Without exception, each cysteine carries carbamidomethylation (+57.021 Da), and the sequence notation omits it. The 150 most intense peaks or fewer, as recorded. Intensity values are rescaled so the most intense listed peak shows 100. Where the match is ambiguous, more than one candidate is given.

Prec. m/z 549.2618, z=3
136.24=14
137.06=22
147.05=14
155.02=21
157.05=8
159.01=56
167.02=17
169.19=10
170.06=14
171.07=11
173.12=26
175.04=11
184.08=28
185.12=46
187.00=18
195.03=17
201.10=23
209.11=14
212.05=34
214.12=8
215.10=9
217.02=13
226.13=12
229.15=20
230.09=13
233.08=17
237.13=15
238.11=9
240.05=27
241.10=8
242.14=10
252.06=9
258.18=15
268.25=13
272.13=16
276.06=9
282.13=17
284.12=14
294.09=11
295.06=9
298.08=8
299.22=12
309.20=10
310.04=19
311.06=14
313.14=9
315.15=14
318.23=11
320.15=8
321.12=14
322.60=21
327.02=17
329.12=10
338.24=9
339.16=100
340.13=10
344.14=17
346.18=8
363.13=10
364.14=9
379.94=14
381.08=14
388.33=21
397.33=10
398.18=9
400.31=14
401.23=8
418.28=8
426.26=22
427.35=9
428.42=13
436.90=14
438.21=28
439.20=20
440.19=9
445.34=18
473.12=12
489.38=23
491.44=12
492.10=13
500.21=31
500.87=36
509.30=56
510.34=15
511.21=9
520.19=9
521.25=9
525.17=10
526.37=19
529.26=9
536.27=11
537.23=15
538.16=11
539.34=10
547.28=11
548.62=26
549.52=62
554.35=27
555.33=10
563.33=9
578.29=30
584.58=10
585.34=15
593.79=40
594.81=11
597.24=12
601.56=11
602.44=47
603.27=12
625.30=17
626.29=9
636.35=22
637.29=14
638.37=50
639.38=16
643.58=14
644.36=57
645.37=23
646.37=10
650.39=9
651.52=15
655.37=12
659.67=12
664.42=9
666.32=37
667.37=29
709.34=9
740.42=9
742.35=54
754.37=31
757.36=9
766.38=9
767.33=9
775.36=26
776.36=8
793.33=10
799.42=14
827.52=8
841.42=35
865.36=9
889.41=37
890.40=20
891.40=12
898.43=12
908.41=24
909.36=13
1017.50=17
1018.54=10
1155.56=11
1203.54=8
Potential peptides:
1) NNDVWQNHEAVPGR(+10.01) (0.99)
Formula: C63[13C]6H102N20[15N]4O23; Share of listed intensity explained: 28%; Bonds covered: 13 of 13; Species: Homo sapiens; Measured neutral mass: 1644.764 Da
Identified fragments: 339.16 [y3]; 159.01 [Imm-W]; 509.30 [y5]; 638.37 [y6]; 602.44 [y10(2+)]; 185.12 [y1]; 889.41 [y8]; 212.05 [b2-17]; 438.21 [y4]; 775.36 [y7]; 201.10 [a2]; 388.33 [y7(2+)]; 890.40 [y8+i]; 229.15 [b2]; 445.34 [y8(2+)]; 344.14 [b3]; 1017.50 [y9]; 327.02 [b3-17]; 639.38 [y6+i]; 510.34 [y5+i]; 321.12 [y3-18]; 242.14 [y2]; 1018.54 [y9+i]; 766.38 [y13(2+)]; 709.34 [y12(2+)]; 776.36 [y7+i]; 1203.54 [y10]

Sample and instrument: The sample originates from Homo sapiens. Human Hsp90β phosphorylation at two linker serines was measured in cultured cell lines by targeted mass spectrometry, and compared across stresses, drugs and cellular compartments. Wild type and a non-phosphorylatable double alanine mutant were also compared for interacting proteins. Source instrument: Orbitrap Fusion. MS2 resolution: low (0.5 m/z tolerance).